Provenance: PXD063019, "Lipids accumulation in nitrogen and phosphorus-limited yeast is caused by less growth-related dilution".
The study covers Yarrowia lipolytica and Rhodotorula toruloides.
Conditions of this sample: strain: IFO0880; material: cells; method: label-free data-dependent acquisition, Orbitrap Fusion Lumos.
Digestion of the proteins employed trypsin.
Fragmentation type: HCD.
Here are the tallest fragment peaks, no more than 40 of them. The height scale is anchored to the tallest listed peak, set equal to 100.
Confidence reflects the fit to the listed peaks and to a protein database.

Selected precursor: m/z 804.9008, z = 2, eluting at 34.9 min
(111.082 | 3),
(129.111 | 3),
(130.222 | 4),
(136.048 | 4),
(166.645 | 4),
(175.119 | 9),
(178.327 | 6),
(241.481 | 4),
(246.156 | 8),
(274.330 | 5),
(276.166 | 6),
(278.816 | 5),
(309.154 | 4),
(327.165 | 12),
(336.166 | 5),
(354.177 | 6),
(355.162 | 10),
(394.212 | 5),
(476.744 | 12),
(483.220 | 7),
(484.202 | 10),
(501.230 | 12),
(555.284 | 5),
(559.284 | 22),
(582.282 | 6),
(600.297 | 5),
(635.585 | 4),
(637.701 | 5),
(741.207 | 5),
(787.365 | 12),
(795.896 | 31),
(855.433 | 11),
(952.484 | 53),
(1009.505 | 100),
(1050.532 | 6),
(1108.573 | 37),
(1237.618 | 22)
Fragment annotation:
175.119 y(1) +R
276.166 y(2) +T
559.284 y(5) +PGE
855.433 y(8) +PAQ
952.484 y(9) +P
476.744 y(9)++
1009.505 y(10) +G
1108.573 y(11) +V
1237.618 y(12) +E
501.230 b(5)
600.297 b(6) +V
354.177 b(4)-H2O
355.162 b(4)-NH3
483.220 b(5)-H2O
484.202 b(5)-NH3
582.282 b(6)-H2O
795.896 p-H2O++
Likeliest peptide: QGSVEVGPPAQPGETR
Probability: 99%
Mods: none; Molecular formula: C67H109N21O25; Calculated mass: 1607.7903 Da; Precursor mass error: -2.1 ppm; Observed mass: 1607.787 Da; Order not shown by the fragments: Q1-V4, P9-Q11, P12-E14